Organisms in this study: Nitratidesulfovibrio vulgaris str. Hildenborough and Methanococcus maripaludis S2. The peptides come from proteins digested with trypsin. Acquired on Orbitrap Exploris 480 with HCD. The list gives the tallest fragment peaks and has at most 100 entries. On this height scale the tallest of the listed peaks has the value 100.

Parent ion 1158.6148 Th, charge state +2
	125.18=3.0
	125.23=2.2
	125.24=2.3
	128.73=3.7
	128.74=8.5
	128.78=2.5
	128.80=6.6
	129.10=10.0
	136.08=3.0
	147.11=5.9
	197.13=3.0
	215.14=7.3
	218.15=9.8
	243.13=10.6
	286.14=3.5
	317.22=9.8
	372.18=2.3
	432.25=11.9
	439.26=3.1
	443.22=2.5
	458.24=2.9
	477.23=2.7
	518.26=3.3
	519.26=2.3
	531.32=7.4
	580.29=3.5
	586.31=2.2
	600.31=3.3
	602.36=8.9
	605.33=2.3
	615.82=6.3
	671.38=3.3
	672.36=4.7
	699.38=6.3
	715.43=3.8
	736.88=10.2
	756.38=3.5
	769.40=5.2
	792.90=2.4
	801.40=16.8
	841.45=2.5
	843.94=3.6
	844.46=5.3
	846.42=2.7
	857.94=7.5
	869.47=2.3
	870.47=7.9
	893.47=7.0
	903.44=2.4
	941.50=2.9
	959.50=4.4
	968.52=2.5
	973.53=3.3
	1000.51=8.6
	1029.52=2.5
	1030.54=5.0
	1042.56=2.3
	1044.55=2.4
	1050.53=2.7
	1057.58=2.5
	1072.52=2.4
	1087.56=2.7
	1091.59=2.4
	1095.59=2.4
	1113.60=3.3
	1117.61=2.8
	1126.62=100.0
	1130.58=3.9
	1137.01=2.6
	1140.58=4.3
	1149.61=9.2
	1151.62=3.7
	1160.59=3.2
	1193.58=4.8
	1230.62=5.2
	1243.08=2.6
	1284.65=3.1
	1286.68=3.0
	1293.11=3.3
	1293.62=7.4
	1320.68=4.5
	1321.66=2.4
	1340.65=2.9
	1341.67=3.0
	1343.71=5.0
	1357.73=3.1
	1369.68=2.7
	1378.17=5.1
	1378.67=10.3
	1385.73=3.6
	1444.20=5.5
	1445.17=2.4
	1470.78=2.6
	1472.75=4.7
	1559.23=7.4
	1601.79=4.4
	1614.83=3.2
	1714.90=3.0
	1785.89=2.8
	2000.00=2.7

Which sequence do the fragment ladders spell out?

The precursor, m/z 1158.6148 with charge state 2+, has neutral mass 2315.215 Da.

We read the y series from the C-terminus, starting from water plus a proton (19.018):
y1 147.11: +128.09 = K
y2 218.15: +71.04 = A
y3 317.22: +99.07 = V
y4 432.25: +115.03 = D
y5 531.32: +99.07 = V
y6 602.36: +71.04 = A
y7 715.43: +113.07 = L/I
y9 973.53: +258.10 = maybe E + E
y? 1286.68: +313.15 = a gap, not read here
y? 1357.73: +71.05 = A
Delta mass, final y ion to intact peptide (MH+): 958.49 = a gap, not read here

b-ion ladder, read starting at the N-terminus, from a single proton (1.007):
b? 458.24: +457.23 = a gap, not read here
b? 600.31: +142.07 = maybe A + A
b? 699.38: +99.07 = V
b? 846.42: +147.04 = M(+15.99)
b? 959.50: +113.08 = L/I
b? 1030.54: +71.04 = A
b? 1230.62: +200.08 = a gap (could be A + E, or C + P, in either order)
b? 1343.71: +113.09 = L/I
b? 1472.75: +129.04 = E
b? 1601.79: +129.04 = E
b? 1785.89: +184.10 = a gap (could be P + S, in either order)
b? 2000.00: +214.11 = a gap (could be D + V, in either order)
Spacing between the final b ion and MH+ minus water: 298.21 = a gap, not read here

These steps get as far as <457.23><142.07>VM(ox)LA<200.08>LEELAVDVAK, leaving the gaps open. Any L could be I.

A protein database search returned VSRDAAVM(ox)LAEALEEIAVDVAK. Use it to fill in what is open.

- VSRD: calculated 457.228, observed 457.23
- AA: calculated 142.074, observed 142.07
- EA: calculated 200.080, observed 200.08
The whole peptide comes to 2315.204 Da, against 2315.215 measured.

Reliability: almost certain
Peak annotations:
m/z 129.10: y1-H2O
m/z 147.11: y1
m/z 218.15: y2
m/z 286.14: internal AVD
m/z 317.22: y3
m/z 372.18: internal LEE
m/z 432.25: y4
m/z 443.22: internal EALE
m/z 458.24: b4
m/z 531.32: y5
m/z 580.29: b11++
m/z 600.31: b6
m/z 602.36: y6
m/z 615.82: b12++
m/z 672.36: b13++
m/z 699.38: b7
m/z 715.43: y7
m/z 736.88: b14++
m/z 792.90: b15-NH3++
m/z 801.40: b15++
m/z 846.42: b8
m/z 857.94: b16++
m/z 893.47: b17++
m/z 941.50: b9-H2O
m/z 959.50: b9
m/z 973.53: y9
m/z 1000.51: b19++
m/z 1030.54: b10
m/z 1095.59: b11-CH4SO
m/z 1126.62: p-CH4SO++
m/z 1149.61: p-H2O++
m/z 1230.62: b12
m/z 1286.68: y12
m/z 1343.71: b13
m/z 1357.73: y13
m/z 1472.75: b14
m/z 1601.79: b15
m/z 1714.90: b16
m/z 1785.89: b17
m/z 2000.00: b19